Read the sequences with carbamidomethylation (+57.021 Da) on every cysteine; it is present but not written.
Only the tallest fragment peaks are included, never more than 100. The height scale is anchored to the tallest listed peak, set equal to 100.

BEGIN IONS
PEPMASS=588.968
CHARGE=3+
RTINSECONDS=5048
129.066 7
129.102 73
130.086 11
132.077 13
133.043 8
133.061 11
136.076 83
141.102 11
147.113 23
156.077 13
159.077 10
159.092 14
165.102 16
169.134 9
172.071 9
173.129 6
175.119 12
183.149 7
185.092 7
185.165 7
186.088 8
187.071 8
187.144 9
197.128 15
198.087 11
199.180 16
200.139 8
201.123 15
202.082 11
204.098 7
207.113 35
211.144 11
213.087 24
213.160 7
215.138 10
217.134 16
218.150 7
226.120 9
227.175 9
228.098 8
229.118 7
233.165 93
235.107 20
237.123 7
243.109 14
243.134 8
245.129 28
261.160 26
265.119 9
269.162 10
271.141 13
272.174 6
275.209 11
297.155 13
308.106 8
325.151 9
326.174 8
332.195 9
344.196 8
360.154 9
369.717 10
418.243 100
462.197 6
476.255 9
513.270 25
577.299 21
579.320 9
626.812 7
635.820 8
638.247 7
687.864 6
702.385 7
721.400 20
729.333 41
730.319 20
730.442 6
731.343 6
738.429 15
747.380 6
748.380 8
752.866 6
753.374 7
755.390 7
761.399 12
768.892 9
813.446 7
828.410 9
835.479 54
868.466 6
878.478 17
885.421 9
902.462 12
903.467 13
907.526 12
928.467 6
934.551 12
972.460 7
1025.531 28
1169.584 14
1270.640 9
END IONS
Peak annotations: 129.102 is y1-18 | 130.086 is y1-17 | 136.076 is Y immonium | 147.113 is y1 | 233.165 is a2 | 261.160 is b2 | 275.209 is y2 | 332.195 is b3 | 513.270 is y8^2+ | 626.812 is y11-18^2+ | 635.820 is y11^2+ | 638.247 is int(PDDFY) | 752.866 is y13^2+ | 753.374 is y13^2+ 13C | 813.446 is y6 | 928.467 is y7 | 1025.531 is y8 | 1169.584 is y10 | 1270.640 is y11
Best candidate: FIAYTGSPDDFYIKK (high)
Formula: C85H121N17O24; Calculated mass: 1763.8770 Da; Bonds covered: 9 of 14; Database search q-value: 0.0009; Source protein: Protein disulfide-isomerase (NEMVEDRAFT_v1g218982, A7SXD7); Location: 212-226; Species: Nematostella vectensis; Observed mass: 1763.882 Da; Specificity: one end was not made by the enzyme; Order not fixed by the main ion series: F1-I2, G6-S7, D10-I13

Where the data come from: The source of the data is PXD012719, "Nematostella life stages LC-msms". The sample derives from Nematostella vectensis. Enzymatic digestion was performed using trypsin. Instrument and fragmentation method: Q Exactive, HCD.